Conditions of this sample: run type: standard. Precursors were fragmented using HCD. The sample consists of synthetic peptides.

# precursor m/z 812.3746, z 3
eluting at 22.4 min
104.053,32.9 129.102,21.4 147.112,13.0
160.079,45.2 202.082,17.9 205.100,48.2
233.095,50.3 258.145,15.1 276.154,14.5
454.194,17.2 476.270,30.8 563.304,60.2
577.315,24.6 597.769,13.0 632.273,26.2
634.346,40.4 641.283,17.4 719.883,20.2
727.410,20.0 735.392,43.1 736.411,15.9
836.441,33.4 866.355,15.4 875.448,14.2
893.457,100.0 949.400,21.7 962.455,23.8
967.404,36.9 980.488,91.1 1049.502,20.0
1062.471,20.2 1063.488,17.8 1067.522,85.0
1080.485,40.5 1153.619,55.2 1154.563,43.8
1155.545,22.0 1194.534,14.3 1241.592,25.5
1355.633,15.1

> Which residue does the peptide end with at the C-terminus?
Lysine (K)

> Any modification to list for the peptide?
No reportable modification.

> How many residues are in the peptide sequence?
24 residues long.

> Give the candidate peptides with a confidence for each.
MTDSSKTDTLNSSSSGTTASSLEK
Est. probability: 99%

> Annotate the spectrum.
M immonium	104.053
y1-H2O	129.102
y1	147.112
int NS	202.082
a2	205.100
b2	233.095
y2-H2O	258.145
y2	276.154
y4	476.270
y5	563.304
b11++	597.769
b6-H2O	632.273
y6	634.346
b12++	641.283
y7	735.392
y8	836.441
b8	866.355
y9-H2O	875.448
y9	893.457
b9-H2O	949.400
b9	967.404
y10	980.488
y11-H2O	1049.502
b10-H2O	1062.471
y11	1067.522
b10	1080.485
y12	1154.563
b11	1194.534
y13	1241.592
y14	1355.633